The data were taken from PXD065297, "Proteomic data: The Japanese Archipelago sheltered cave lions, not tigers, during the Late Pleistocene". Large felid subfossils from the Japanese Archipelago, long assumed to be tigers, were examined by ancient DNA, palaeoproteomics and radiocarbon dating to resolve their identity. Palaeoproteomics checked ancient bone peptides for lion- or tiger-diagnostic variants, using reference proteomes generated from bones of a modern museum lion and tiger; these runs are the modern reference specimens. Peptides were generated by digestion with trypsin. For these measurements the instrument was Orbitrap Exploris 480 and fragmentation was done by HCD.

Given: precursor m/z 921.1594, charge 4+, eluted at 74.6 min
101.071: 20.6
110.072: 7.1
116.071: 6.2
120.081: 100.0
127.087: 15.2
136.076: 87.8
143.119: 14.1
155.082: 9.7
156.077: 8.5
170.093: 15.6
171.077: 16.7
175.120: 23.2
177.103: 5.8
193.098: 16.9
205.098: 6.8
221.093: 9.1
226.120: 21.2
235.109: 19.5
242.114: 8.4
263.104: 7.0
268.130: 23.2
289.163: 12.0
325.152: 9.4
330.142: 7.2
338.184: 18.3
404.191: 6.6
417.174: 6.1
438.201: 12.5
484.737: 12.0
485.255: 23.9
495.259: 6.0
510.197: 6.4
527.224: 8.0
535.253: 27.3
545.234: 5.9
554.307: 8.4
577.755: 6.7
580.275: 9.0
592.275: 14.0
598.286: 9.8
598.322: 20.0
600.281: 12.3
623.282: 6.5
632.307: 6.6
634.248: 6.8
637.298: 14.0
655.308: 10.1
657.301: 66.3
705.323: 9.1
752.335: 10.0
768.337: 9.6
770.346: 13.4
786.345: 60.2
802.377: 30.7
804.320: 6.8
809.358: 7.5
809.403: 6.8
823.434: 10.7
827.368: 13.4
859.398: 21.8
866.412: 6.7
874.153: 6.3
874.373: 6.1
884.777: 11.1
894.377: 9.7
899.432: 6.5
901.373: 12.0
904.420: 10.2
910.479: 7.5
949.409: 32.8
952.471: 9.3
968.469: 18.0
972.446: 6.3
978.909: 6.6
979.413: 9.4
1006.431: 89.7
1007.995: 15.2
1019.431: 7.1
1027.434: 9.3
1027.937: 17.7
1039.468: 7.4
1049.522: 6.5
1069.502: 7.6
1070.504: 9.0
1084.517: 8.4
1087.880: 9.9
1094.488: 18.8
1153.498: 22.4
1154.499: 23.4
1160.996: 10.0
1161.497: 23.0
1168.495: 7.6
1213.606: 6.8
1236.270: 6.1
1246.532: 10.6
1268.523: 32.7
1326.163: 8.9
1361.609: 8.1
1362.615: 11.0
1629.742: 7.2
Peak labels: imm Q = 101.07; imm F = 120.08; int(GP-CO) = 127.09; imm Y = 136.08; int(GP) = 155.08; int(P(ox)G) = 171.08; y1 = 175.12; int(FG-CO) = 177.10; int(GY-CO) = 193.10; int(FG) = 205.10; int(GY) = 221.09; int(GPA) = 226.12; int(DF-CO) = 235.11; int(GPS) = 242.11; int(DF) = 263.10; int(GPP(ox)) = 268.13; int(GPP(ox)G) = 325.15; b4 = 330.14; y2 = 338.18; b5 = 417.17; int(P(ox)GP(ox)PG) = 438.20; y3 = 485.26; b6-H2O = 527.22; int(PP(ox)GP(ox)PG) = 535.25; b6 = 545.23; y4 = 600.28; y5 = 657.30; b9-H2O = 752.34; y6-H2O = 768.34; b9 = 770.35; y6 = 786.35; b10-H2O = 809.36; b10 = 827.37; y7 = 949.41; y18++ = 978.91; y18++ isotope = 979.41; y8 = 1006.43; y19++ = 1027.43; y19++ isotope = 1027.94; b13 = 1094.49; y9 = 1153.50; y9 isotope = 1154.50; y22++ = 1161.00; y22++ isotope = 1161.50; y10 = 1268.52; b16 = 1361.61; b16 isotope = 1362.62
Call: GSQGSQGPAGPP(ox)GP(ox)PGP(ox)PGPP(ox)GPSGGGYDFGYEGDFYR, unlikely